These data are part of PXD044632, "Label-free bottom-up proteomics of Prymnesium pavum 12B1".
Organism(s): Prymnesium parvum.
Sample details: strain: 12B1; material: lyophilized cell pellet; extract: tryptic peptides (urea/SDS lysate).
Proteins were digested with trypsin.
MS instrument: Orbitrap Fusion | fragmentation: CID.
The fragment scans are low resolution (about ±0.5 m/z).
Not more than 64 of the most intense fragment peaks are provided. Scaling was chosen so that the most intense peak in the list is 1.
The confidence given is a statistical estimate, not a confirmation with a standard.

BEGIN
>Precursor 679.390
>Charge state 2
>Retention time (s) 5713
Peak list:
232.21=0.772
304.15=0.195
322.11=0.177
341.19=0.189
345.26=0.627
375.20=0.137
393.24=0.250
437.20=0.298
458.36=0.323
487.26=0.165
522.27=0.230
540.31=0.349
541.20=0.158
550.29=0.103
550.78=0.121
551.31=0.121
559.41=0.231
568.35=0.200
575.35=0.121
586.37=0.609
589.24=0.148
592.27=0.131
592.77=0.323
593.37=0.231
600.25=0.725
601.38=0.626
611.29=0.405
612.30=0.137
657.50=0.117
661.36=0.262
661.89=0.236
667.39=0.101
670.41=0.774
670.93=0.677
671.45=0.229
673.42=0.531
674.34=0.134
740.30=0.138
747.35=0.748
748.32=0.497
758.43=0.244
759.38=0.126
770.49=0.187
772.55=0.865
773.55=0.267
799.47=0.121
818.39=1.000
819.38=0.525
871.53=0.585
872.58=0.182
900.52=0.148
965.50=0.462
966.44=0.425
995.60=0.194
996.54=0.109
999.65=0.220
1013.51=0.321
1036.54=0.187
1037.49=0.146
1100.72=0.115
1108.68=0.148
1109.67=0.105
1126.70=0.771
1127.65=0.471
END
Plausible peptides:
  GVTTQVVNTILGR - 99%
PTMs: none | Elemental formula: C58H104N18O19 | Calculated mass: 1356.7725 Da | Intensity explained: 44% | Cleavages seen: 9 of 12 | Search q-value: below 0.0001 | Organism: Prymnesium parvum | Neutral mass: 1356.765 Da | Order taken from the database: G1-T3, G12-R13
Ion assignments:
  232.21 y_2
  341.19 b_4-H2O
  345.26 y_3
  458.36 y_4
  487.26 b_5
  559.41 y_5
  568.35 b_6-H2O
  586.37 b_6
  667.39 b_7-H2O
  670.41 prec-H2O++
  673.42 y_6
  674.34 y_6 M+1
  772.55 y_7
  773.55 y_7 M+1
  799.47 b_8
  871.53 y_8
  872.58 y_8 M+1
  900.52 b_9
  995.60 b_10-H2O
  999.65 y_9
  1013.51 b_10
  1100.72 y_10
  1108.68 b_11-H2O
  1126.70 b_11
  1127.65 b_11 M+1